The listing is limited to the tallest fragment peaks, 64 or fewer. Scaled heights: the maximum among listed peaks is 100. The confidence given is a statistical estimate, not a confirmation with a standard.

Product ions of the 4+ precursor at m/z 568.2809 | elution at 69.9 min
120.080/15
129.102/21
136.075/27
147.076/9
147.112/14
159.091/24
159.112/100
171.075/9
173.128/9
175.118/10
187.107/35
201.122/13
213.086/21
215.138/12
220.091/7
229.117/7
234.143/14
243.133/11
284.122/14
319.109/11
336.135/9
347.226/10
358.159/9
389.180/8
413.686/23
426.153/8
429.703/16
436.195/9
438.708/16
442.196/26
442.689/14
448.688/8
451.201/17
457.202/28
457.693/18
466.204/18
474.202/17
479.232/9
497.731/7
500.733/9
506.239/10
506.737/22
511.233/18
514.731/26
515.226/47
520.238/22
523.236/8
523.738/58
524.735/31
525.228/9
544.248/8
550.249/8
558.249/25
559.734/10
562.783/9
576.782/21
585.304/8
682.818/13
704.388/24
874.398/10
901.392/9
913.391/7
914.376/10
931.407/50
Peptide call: HSLHHYTYLPDAMDLELSK (0.90)
Modified residues: none; Theoretical neutral mass: 2269.0838 Da; Mass error: +4.7 ppm; Intensity explained: 21%; Protein: Nebulin (Neb, A0A571BF58); Organism: Mus musculus; Neutral mass: 2269.094 Da
Marked peaks: 147.112 is y1 +K; 234.143 is y2 +S; 347.226 is y3 +L; 704.388 is y6 +DLE; 438.708 is b7^2+; 520.238 is b8^2+ +Y; 576.782 is b9^2+ +L; 682.818 is b11^2+ +PD; 479.232 is b12^3+ +A; 129.102 is y1-H2O; 229.117 is b4-H2O^2+; 429.703 is b7-H2O^2+; 511.233 is b8-H2O^2+; 136.075 is Y immonium

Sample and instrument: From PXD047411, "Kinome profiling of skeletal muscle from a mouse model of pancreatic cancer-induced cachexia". Derived from Mus musculus. Recorded for this sample: strain: C57BL/6J; material: quadriceps muscle; extract: multiplexed kinase inhibitor bead enrichment. Digestion enzyme: trypsin. Measured on Q Exactive HF (HCD).